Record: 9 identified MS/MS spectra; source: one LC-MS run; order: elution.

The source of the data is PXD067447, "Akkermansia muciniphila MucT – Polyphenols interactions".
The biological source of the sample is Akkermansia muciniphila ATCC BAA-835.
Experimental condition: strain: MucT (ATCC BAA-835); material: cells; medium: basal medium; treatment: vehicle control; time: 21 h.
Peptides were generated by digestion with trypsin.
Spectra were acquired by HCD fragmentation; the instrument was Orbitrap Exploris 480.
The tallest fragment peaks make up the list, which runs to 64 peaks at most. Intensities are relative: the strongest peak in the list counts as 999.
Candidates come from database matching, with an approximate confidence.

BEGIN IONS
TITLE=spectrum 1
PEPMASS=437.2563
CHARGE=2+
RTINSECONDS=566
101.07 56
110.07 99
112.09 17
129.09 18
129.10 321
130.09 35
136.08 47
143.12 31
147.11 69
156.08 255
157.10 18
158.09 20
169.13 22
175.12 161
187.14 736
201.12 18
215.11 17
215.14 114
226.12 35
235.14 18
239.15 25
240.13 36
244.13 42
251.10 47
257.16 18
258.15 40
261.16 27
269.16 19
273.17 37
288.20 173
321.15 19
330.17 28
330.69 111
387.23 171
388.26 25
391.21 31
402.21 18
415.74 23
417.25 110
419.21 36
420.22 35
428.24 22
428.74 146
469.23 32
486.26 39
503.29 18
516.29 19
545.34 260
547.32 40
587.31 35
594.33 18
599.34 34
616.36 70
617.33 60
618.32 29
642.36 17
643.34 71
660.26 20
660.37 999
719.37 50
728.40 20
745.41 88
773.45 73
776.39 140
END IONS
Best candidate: KELDIQK
ID confidence: 0.90
Annotation:
* 147.11 = y1
* 388.26 = y3
* 503.29 = y4
* 616.36 = y5
* 745.41 = y6
* 258.15 = b2
* 486.26 = b4
* 599.34 = b5
* 129.10 = y1-H2O
* 130.09 = y1-NH3
* 257.16 = y2-H2O
* 240.13 = b2-H2O
* 469.23 = b4-NH3
* 428.24 = parent-H2O^2
* 428.74 = parent-NH3^2
* 101.07 = imm(Q)

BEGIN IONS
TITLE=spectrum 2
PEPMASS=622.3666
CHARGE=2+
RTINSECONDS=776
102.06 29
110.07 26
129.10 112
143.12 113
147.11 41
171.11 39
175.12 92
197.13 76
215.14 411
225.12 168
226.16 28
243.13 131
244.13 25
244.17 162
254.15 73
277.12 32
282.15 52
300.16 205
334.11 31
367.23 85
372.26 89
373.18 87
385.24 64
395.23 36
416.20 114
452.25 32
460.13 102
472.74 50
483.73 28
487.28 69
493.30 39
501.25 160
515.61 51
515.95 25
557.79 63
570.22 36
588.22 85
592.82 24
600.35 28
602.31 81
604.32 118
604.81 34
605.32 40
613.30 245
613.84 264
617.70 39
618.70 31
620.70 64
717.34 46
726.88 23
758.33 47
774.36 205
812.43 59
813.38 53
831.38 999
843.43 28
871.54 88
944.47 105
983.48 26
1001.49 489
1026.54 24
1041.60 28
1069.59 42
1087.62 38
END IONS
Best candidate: RTDKVNELLR
ID confidence: 0.90
Annotation:
* 175.12 = y1
* 871.54 = y7
* 1087.62 = y9
* 373.18 = b3
* 600.35 = b5
* 843.43 = b7
* 1069.59 = b9
* 1041.60 = a9
* 613.84 = parent-NH3^2
* 102.06 = imm(E)

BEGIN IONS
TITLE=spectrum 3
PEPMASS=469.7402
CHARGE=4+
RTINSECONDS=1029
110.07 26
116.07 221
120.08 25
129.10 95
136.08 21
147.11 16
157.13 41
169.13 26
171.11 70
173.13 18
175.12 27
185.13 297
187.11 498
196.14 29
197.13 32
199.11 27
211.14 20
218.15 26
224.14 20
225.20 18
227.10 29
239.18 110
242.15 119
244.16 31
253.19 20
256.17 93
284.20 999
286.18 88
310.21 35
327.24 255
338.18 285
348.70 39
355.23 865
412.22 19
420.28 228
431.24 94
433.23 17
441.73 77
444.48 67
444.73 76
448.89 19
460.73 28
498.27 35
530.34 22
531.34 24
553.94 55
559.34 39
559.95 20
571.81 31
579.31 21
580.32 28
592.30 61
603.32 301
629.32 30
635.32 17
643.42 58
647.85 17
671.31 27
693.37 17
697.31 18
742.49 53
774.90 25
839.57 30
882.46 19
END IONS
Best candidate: TPEYKDFLGEHKGAQR
ID confidence: 0.90
Annotation:
* 175.12 = y1
* 431.24 = y4
* 559.34 = y5
* 348.70 = y6^2
* 882.46 = y8
* 441.73 = y8^2
* 498.27 = y9^2
* 571.81 = y10^2
* 629.32 = y11^2
* 693.37 = y12^2
* 774.90 = y13^2
* 559.95 = y14^3
* 592.30 = y15^3
* 444.48 = y15^4
* 199.11 = b2
* 171.11 = a2
* 110.07 = imm(H)
* 120.08 = imm(F)
* 136.08 = imm(Y)
* 444.73 = y15^4 isotope

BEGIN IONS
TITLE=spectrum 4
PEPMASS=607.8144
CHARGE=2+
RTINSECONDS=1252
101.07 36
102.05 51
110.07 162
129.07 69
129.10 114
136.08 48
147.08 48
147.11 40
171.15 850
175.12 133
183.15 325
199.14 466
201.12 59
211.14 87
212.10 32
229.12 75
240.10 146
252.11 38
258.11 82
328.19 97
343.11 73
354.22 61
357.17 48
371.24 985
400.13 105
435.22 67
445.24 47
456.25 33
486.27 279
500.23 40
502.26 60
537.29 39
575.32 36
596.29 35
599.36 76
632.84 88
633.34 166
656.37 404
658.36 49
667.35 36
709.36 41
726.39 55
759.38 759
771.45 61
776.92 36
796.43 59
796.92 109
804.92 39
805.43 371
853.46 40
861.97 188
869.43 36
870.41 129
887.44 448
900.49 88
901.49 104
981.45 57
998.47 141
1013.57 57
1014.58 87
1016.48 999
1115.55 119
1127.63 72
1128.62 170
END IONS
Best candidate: VVEQCGLDPVR
ID confidence: 0.99
Annotation:
* 175.12 = y1
* 371.24 = y3
* 486.27 = y4
* 656.37 = y6
* 759.38 = y7
* 887.44 = y8
* 1016.48 = y9
* 1115.55 = y10
* 199.14 = b2
* 328.19 = b3
* 456.25 = b4
* 354.22 = y3-NH3
* 869.43 = y8-H2O
* 870.41 = y8-NH3
* 435.22 = y8-H2O^2
* 998.47 = y9-H2O
* 500.23 = y9-NH3^2
* 171.15 = a2
* 201.12 = int VE-CO
* 229.12 = int VE
* 240.10 = int EQ-H2O
* 258.11 = int EQ
* 357.17 = int VEQ
* 101.07 = imm(Q)
* 102.05 = imm(E)

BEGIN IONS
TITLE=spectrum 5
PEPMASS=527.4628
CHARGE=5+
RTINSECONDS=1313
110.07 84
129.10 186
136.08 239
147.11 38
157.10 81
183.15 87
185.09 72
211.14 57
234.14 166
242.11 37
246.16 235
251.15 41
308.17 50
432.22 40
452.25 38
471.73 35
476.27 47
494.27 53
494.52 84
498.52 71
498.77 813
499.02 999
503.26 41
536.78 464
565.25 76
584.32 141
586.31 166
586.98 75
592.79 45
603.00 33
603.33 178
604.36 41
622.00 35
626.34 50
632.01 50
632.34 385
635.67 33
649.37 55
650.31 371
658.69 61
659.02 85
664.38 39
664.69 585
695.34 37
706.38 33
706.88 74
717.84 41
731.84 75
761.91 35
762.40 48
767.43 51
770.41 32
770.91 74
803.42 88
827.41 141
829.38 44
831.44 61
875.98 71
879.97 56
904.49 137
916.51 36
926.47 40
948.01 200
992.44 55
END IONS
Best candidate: LGHYGNRGSLEDYVGNREIAADAR
ID confidence: 0.90
Annotation:
* 246.16 = y2
* 432.22 = y4
* 503.26 = y5
* 536.78 = y10^2
* 586.31 = y11^2
* 308.17 = b3
* 471.73 = b9^2
* 592.79 = b11^2
* 650.31 = b12^2
* 731.84 = b13^2
* 110.07 = imm(H)
* 136.08 = imm(Y)

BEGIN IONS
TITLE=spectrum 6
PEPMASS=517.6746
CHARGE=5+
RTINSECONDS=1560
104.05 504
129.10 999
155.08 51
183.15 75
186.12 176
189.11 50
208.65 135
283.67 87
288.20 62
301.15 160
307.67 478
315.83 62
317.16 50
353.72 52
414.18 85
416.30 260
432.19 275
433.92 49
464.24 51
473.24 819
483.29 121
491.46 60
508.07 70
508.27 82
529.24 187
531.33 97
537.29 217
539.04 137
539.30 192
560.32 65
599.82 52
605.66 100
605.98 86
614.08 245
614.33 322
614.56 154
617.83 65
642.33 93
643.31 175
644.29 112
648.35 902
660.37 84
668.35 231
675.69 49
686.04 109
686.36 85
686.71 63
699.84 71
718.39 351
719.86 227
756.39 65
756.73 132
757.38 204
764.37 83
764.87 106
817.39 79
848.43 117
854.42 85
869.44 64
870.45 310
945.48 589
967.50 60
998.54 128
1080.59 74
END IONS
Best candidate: MGKDPITCRPADLIKPGMEDLRK
ID confidence: 0.99
Annotation:
* 416.30 = y3
* 208.65 = y3^2
* 531.33 = y4
* 660.37 = y5
* 848.43 = y7
* 945.48 = y8
* 473.24 = y8^2
* 315.83 = y8^3
* 537.29 = y9^2
* 433.92 = y11^3
* 648.35 = y17^3
* 686.04 = y18^3
* 718.39 = y19^3
* 756.73 = y20^3
* 491.46 = y22^5
* 317.16 = b3
* 432.19 = b4
* 529.24 = b5
* 642.33 = b6
* 643.31 = b12^2
* 699.84 = b13^2
* 756.39 = b14^2
* 129.10 = y1-H2O
* 464.24 = y8-H2O^2
* 414.18 = b4-H2O
* 614.33 = a6
* 155.08 = int PG
* 186.12 = int GK
* 301.15 = int GKD
* 668.35 = int PITCRP
* 104.05 = imm(M)

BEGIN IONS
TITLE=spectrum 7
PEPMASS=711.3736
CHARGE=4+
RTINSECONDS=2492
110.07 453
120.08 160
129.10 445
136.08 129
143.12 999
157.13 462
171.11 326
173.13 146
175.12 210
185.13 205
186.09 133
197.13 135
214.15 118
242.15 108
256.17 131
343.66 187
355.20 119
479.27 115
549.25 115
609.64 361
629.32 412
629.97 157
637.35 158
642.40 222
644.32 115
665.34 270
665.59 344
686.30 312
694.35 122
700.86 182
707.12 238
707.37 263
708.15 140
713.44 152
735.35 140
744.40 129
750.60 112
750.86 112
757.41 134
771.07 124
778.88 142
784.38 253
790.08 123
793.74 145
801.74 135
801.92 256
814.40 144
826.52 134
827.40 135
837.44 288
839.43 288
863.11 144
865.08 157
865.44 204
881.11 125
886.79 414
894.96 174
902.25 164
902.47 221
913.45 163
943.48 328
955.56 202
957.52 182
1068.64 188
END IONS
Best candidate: AIAAHLKDHPDADVDELIRAALRSMN
ID confidence: 0.90
Annotation:
* 637.35 = y11^2
* 744.40 = y13^2
* 801.92 = y14^2
* 837.44 = y15^2
* 894.96 = y16^2
* 943.48 = y17^2
* 629.32 = y17^3
* 793.74 = y21^3
* 839.43 = y22^3
* 863.11 = y23^3
* 886.79 = y24^3
* 665.34 = y24^4
* 185.13 = b2
* 256.17 = b3
* 957.52 = b9
* 479.27 = b9^2
* 694.35 = b19^3
* 157.13 = a2
* 707.12 = parent-NH3^4
* 110.07 = imm(H)
* 665.59 = y24^4 isotope
* 707.37 = parent-NH3^4 isotope

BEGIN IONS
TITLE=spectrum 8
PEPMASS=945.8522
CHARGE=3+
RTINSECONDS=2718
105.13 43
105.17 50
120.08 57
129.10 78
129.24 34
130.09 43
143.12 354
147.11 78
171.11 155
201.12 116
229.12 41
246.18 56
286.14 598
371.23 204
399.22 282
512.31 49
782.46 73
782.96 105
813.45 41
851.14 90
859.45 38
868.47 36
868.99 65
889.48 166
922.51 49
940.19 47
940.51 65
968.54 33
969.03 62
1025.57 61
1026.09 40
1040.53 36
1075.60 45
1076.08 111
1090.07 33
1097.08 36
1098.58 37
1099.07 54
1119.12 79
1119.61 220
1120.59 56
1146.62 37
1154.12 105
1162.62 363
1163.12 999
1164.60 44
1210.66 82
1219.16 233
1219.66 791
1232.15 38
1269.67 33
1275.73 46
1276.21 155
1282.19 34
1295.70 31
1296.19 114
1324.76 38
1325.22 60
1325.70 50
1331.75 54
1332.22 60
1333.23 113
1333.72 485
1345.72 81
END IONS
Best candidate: AVDIISSTLAEGDRVVIRNFGTFQVK
ID confidence: 0.90
Annotation:
* 147.11 = y1
* 246.18 = y2
* 782.46 = y13^2
* 1162.62 = y21^2
* 1219.16 = y22^2
* 1333.23 = y24^2
* 171.11 = b2
* 286.14 = b3
* 399.22 = b4
* 512.31 = b5
* 1295.70 = b24^2
* 129.10 = y1-H2O
* 130.09 = y1-NH3
* 1154.12 = y21-NH3^2
* 1210.66 = y22-NH3^2
* 1098.58 = b21-H2O^2
* 143.12 = a2
* 371.23 = a4
* 120.08 = imm(F)
* 782.96 = y13^2 isotope

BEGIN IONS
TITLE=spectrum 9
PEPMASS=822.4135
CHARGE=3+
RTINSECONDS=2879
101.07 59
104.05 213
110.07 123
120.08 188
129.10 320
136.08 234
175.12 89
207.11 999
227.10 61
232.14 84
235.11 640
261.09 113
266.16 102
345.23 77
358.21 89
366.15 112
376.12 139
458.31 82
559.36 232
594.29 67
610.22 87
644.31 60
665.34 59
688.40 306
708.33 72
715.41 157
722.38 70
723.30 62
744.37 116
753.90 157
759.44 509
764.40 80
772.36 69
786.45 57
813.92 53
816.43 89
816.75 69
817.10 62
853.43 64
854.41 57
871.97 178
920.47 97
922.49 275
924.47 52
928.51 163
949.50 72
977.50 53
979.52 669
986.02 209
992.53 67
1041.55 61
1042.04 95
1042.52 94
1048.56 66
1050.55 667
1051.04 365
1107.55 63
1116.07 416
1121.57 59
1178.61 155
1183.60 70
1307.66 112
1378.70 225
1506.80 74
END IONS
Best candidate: SFMEDLVHKAEQAGYAETLLGR
ID confidence: 0.99
Annotation:
* 175.12 = y1
* 232.14 = y2
* 345.23 = y3
* 458.31 = y4
* 559.36 = y5
* 688.40 = y6
* 759.44 = y7
* 922.49 = y8
* 979.52 = y9
* 1050.55 = y10
* 1178.61 = y11
* 1307.66 = y12
* 1378.70 = y13
* 1506.80 = y14
* 753.90 = y14^2
* 871.97 = y16^2
* 928.51 = y17^2
* 986.02 = y18^2
* 1116.07 = y20^2
* 235.11 = b2
* 366.15 = b3
* 610.22 = b5
* 723.30 = b6
* 644.31 = b11^2
* 708.33 = b12^2
* 772.36 = b14^2
* 813.92 = y15-NH3^2
* 977.50 = y18-NH3^2
* 1041.55 = y19-H2O^2
* 1042.04 = y19-NH3^2
* 1107.55 = y20-NH3^2
* 207.11 = a2
* 261.09 = int ME
* 266.16 = int HK
* 376.12 = int MED
* 101.07 = imm(Q)
* 104.05 = imm(M)
* 110.07 = imm(H)
* 120.08 = imm(F)
* 136.08 = imm(Y)
Probable co-eluting peptide: RAYELCLAKPELLEIGYEIAGDRIEEAIYAPSKVER, 5+, precursor 822.44. Ions: y6 715.41, y7 786.45, b8 920.47, b9 1048.56